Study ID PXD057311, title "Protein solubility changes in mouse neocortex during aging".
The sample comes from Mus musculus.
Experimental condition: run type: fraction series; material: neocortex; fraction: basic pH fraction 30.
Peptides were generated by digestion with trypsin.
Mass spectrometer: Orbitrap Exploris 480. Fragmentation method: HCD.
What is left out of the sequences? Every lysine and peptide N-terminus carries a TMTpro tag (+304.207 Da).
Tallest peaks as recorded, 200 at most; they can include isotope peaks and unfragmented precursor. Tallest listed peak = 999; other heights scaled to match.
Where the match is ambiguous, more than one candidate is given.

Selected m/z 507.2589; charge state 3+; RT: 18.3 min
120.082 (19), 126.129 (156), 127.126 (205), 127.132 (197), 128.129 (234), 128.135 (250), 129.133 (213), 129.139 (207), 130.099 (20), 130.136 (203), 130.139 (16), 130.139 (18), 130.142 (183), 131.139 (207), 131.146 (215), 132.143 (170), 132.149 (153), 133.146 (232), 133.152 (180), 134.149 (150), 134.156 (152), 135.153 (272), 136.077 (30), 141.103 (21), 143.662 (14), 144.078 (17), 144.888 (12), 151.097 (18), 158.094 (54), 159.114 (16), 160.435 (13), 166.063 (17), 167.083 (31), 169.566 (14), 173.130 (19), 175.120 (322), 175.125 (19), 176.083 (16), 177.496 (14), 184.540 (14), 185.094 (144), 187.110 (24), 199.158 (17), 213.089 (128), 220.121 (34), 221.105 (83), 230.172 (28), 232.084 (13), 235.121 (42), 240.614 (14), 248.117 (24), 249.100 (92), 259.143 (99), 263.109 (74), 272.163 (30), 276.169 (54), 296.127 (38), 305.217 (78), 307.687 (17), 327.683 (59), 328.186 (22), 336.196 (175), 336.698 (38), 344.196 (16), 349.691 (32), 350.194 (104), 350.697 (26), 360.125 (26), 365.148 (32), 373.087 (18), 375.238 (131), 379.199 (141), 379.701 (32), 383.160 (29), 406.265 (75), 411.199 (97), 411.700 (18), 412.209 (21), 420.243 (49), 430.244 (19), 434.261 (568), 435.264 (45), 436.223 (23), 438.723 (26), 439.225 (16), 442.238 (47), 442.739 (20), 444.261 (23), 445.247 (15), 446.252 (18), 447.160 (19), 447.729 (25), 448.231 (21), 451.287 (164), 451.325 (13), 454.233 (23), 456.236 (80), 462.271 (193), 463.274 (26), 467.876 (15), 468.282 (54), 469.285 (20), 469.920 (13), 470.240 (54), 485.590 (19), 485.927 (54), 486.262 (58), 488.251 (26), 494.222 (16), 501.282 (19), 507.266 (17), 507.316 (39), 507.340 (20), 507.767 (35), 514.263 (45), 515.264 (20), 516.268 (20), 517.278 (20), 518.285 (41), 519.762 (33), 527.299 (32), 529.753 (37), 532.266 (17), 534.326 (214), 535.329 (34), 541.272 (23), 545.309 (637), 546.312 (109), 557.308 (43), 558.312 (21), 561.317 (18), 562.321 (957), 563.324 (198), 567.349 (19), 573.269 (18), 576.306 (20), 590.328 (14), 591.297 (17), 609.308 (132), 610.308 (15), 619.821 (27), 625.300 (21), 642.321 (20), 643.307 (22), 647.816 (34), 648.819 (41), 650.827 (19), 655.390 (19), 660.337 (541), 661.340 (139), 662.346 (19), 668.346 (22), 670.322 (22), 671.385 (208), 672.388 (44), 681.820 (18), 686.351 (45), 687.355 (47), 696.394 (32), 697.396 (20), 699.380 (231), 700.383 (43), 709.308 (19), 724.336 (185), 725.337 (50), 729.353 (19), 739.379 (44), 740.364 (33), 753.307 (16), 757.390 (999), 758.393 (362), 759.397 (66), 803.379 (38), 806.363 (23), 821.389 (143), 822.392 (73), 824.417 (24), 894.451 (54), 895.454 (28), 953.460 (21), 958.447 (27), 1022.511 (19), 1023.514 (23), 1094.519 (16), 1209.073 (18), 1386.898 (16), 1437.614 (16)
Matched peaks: 757.390 = y7-CH4SO; 562.321 = b2; 545.309 = y5-CH4SO; 434.261 = b1; 660.337 = y6-CH4SO; 758.393 = y7-CH4SO isotope; 175.120 = y1; 135.153 = tag reporter; 128.135 = tag reporter; 128.129 = tag reporter; 133.146 = tag reporter; 699.380 = b3; 131.146 = tag reporter; 534.326 = a2; 129.133 = tag reporter; 671.385 = a3; 131.139 = tag reporter; 129.139 = tag reporter; 127.126 = tag reporter; 130.136 = tag reporter; 563.324 = b2 isotope; 127.132 = tag reporter; 462.271 = y4; 724.336 = y6; 130.142 = tag reporter; 133.152 = tag reporter; 132.143 = tag reporter; 126.129 = tag reporter; 132.149 = tag reporter; 134.156 = tag reporter; 134.149 = tag reporter; 185.094 = int PD-CO; 821.389 = y7; 379.199 = y7-CH4SO++; 661.340 = y6-CH4SO isotope; 609.308 = y5; 375.238 = y3; 213.089 = int PD; 546.312 = y5-CH4SO isotope; 350.194 = b3++; 259.143 = y2-NH3; 411.199 = y7++; 456.236 = b5++; 305.217 = cleaved tag; 406.265 = a1; 822.392 = y7 isotope; 759.397 = y7-CH4SO 2nd isotope; 486.262 = precursor-CH4SO+++ isotope; 158.094 = y1-NH3; 276.169 = y2; 485.927 = precursor-CH4SO+++; 894.451 = y8-CH4SO; 725.337 = y6 isotope; 435.264 = b1 isotope; 672.388 = a3 isotope; 700.383 = b3 isotope; 235.121 = int HP; 803.379 = y7-H2O; 529.753 = b6++; 535.329 = a2 isotope; 379.701 = y7-CH4SO++ isotope; 895.454 = y8-CH4SO isotope; 958.447 = y8; 360.125 = int PDM[+15.9949]; 350.697 = b3++ isotope; 463.274 = y4 isotope; 187.110 = int SV; 444.261 = y4-H2O; 1023.514 = y9-CH4SO isotope; 1022.511 = y9-CH4SO; 662.346 = y6-CH4SO 2nd isotope; 447.160 = int PDM[+15.9949]S; 411.700 = y7++ isotope; 130.139 = tag reporter; 573.269 = b7++; 591.297 = y5-H2O; 159.114 = int SV-CO; 130.139 = tag reporter; 445.247 = y4-NH3; 610.308 = y5 isotope
ID: EQHPDM[+15.9949]SVTR (prob. 99%)
Modified residues: oxidation on M6
Formula: C56[13C]7H103N17[15N]2O22S
Monoisotopic mass: 1518.7421 Da
Intensity explained: 79%
Residues the ladder does not order: none